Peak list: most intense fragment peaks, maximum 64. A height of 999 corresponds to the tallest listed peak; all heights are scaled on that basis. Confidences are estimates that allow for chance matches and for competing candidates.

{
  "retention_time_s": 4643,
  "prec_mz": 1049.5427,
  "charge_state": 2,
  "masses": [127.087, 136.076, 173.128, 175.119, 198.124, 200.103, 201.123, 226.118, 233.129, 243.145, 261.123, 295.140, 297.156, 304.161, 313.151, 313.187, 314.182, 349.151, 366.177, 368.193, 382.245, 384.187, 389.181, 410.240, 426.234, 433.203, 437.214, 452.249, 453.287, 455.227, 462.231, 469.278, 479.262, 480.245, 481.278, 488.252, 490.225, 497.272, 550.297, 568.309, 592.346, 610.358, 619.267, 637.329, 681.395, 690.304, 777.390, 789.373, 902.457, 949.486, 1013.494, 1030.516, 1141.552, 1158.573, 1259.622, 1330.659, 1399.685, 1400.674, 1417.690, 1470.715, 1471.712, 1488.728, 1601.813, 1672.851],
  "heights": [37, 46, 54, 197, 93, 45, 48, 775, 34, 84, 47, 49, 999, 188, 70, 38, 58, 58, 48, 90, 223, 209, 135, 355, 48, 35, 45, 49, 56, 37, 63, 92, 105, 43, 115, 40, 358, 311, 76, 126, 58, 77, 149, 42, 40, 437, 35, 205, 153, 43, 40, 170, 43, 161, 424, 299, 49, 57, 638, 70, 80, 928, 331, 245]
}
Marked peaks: y1+ (175.119); y2+ (304.161); y3+ (433.203); y4+ (490.225); y5+ (619.267); y6+ (690.304); y7+ (789.373); y8+ (902.457); y9+ (1030.516); y10+ (1158.573); y11+ (1259.622); y12+ (1330.659); y13+ (1417.690); y14+ (1488.728); y15+ (1601.813); y16+ (1672.851); y18++ (949.486); b2+ (201.123); b4+ (426.234); b5+ (497.272); b6+ (610.358); b7+ (681.395); y9-NH3+ (1013.494); y10-NH3+ (1141.552); y13-H2O+ (1399.685); y13-NH3+ (1400.674); y14-H2O+ (1470.715); y14-NH3+ (1471.712); b5-H2O+ (479.262); b5-NH3+ (480.245); b6-H2O+ (592.346); a2+ (173.128); a5+ (469.278); internal PQ-CO (198.124); internal QA (200.103); internal PQ (226.118); internal SPQ-H2O (295.140); internal PQA (297.156); internal SPQ (313.151); internal QAI (313.187); internal SPQA (384.187); internal PQAI (410.240); internal PQAIA (481.278); internal PQAIAS (568.309)
Assignment: LSPQAIASATQQLVAEGEER
Posterior probability: 0.99
Formula: C88H148N26O33
Calculated mass: 2097.0702 Da
Share of listed intensity explained: 87%
Cleavages seen: 17 of 19
Protein match: Proteasome 26S non-ATPase subunit 3 (PTSG_02100, F2U2M6)
Species: Salpingoeca rosetta
Order taken from the database: L1-S2, P3-Q4

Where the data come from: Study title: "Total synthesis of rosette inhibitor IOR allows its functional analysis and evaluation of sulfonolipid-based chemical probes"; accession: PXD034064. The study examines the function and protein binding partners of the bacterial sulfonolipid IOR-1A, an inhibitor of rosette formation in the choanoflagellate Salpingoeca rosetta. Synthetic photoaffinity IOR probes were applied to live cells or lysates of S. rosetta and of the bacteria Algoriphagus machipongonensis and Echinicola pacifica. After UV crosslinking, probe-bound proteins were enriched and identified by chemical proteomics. Cleavage enzyme: trypsin.